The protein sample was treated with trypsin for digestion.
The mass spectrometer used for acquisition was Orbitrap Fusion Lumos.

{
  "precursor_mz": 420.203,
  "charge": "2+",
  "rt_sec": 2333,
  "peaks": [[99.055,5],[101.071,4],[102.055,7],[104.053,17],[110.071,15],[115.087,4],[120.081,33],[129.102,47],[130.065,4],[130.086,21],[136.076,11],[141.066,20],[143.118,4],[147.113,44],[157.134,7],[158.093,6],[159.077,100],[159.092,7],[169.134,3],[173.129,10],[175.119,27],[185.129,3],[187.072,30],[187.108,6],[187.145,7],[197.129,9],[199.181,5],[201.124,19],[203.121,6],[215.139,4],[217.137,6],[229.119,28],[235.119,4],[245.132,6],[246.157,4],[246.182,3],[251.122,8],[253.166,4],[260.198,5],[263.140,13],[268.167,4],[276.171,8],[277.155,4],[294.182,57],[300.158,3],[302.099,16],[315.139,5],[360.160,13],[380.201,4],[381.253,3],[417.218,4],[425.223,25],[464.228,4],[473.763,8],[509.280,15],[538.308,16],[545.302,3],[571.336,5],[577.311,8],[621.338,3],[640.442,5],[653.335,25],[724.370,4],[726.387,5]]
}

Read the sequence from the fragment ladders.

Taking the precursor at m/z 420.203 with its charge of 2+, we get a neutral mass of 838.391 Da.

Here is the y series, read from the C-terminus and starting from water plus a proton (19.018):
y1 147.113: +128.095 = K
y2 294.182: +147.069 = F
y3 425.223: +131.041 = M
y4 538.308: +113.085 = L/I
y5 653.335: +115.027 = D
y6 724.370: +71.035 = A
MH+ exceeds the last y ion by 115.03, corresponding to maybe D

b series, N-terminal residue first, counted from a proton (1.007):
b(n) 187.072: +186.065 = a mass that would fit W, or A + D, or E + G
b(n) 302.099: +115.027 = D

Result: [115.03]ADLMFK, incomplete where a mass is shown. Each L may be isoleucine.

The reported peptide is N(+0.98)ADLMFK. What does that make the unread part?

N(+0.98) accounts for the 115.03 gap (calc. 115.027).
Its calculated mass is 838.389 Da, and the precursor gives 838.391.

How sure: 0.90
Alternative assignments: DAIDMFK (confidence 0.05)
Fragment matches, assuming the first: y1 at 147.113 | y2 at 294.182 | y3 at 425.223 | y4 at 538.308 | y5 at 653.335 | y6 at 724.370 | b2 at 187.072 | b3 at 302.099 | y1-H2O at 129.102 | y1-NH3 at 130.086 | y2-H2O at 276.171 | y2-NH3 at 277.155 | a2 at 159.077 | internal DL-CO at 201.124 | internal LM-CO at 217.137 | internal DL at 229.119 | internal LM at 245.132 | internal ADL at 300.158 | internal DLM at 360.160 | imm(M) at 104.053 | imm(F) at 120.081